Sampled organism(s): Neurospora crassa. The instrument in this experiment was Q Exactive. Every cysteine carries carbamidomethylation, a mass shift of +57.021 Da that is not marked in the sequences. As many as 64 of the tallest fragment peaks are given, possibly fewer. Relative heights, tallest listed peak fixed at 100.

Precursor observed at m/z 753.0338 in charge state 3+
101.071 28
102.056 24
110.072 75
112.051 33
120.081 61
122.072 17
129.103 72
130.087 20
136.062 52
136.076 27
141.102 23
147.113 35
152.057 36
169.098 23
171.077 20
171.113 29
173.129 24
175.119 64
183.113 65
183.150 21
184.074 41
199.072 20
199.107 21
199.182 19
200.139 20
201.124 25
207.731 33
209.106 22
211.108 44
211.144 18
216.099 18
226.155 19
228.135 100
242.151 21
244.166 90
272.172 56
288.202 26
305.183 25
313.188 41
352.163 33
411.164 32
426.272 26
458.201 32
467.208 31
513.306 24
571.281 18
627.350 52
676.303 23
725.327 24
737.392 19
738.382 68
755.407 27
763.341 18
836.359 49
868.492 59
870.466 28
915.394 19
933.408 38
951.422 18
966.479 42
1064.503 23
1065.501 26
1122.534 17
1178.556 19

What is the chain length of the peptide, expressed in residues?
Number of residues: 21.

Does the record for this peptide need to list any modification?
Yes, the peptide is modified: phosphorylation on S19.

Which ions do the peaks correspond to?
101.071 (Imm-Q), 102.056 (Imm-E), 110.072 (Imm-H), 129.103 (y1-H2O), 130.087 (y1-NH3), 147.113 (y1), 200.139 (a2), 211.108 (b2-NH3), 216.099 (int AGS), 226.155 (y2-H2O), 228.135 (b2), 244.166 (y2), 313.188 (y3-H3PO4), 411.164 (y3), 426.272 (y4-H3PO4), 513.306 (y5-H3PO4), 627.350 (y6-H3PO4), 725.327 (y6), 755.407 (y7-H3PO4), 836.359 (y7-NH3), 868.492 (y8-H3PO4), 966.479 (y8), 1178.556 (b12)

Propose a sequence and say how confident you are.
LNPPHAGSESTSLLQNSLS[Phospho]PK (0.99)